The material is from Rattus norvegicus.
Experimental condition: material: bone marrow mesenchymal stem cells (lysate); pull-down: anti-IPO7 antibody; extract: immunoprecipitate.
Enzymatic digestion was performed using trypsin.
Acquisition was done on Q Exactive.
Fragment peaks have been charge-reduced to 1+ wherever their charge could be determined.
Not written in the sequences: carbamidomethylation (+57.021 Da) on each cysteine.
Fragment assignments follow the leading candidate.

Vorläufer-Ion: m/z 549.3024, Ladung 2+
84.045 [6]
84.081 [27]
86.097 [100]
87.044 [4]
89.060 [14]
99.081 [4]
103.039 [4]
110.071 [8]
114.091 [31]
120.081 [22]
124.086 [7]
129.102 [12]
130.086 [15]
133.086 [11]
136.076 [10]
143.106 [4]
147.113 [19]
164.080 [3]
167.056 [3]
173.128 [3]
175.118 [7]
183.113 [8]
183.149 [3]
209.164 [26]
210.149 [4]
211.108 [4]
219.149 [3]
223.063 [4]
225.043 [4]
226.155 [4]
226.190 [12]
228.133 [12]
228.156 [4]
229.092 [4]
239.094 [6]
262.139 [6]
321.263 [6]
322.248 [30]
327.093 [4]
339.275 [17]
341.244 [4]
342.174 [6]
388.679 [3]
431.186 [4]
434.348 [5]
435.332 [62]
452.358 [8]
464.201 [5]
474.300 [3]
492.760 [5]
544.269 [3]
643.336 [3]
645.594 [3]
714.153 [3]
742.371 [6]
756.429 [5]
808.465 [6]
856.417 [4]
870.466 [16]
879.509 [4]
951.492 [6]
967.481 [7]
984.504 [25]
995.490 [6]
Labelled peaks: 147.113: y1 +K | 431.186: y3 +FD[Cation:Na] | 544.269: y4 +L | 643.336: y5 +V | 756.429: y6 +L | 870.466: y7 +N | 984.504: y8 +N | 492.760: y8++ | 228.133: b2 +LN | 342.174: b3 +N | 951.492: b8 | 129.102: y1-H2O | 130.086: y1-NH3 | 967.481: y8-NH3 | 211.108: b2-NH3 | 84.081: immonium K-NH3 | 86.097: immonium L/I | 120.081: immonium F
Candidate peptides:
- LNNLVLFDK and a sodium ion in place of a proton (+21.982 Da), position not fixed by the fragments, strong, 90%